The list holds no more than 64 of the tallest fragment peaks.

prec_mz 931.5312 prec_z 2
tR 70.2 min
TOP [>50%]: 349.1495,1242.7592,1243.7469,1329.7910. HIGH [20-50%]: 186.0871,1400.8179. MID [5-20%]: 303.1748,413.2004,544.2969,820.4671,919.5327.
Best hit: ANYLASPLLVVAYAIAGR (highly likely, 90%)
Modified residues: none | Molecular formula: C87H140N22O23 | Calculated mass: 1861.0462 Da | Error: +0.9 ppm | Explained intensity: 79% | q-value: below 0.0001 | Source protein: Cytoplasmic aconitate hydratase (NEZAVI_LOCUS1734, A0A9P0H2T1) | Neutral mass: 1861.048 Da
Annotation: 303.17 is y3 +AGR, 820.47 is y8, 919.53 is y9 +V, 1242.76 is y12 +PLL, 1329.79 is y13 +S, 1400.82 is y14 +A, 186.09 is b2 +AN, 349.15 is b3 +Y

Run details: Species of origin: Nezara viridula. Salivary gland proteomes of two phytophagous stink bugs, the invasive brown marmorated stink bug and the native southern green stink bug, were characterised by LC-MS/MS to compare salivary protein functions relevant to plant-insect interactions. This part of the dataset holds the southern green stink bug sample. Salivary glands from four mature females dissected, crushed and sonicated in extraction buffer; reduced, alkylated, cleaned up with a 2D Clean-Up Kit, digested in solution with trypsin; LC-MS/MS on Q Exactive Plus, positive ion mode. Recorded for this sample: material: salivary glands; sex and stage: mature female; extract: soluble protein extract, trypsin digest. The protease used was trypsin. Note that the instrument was Q Exactive Plus.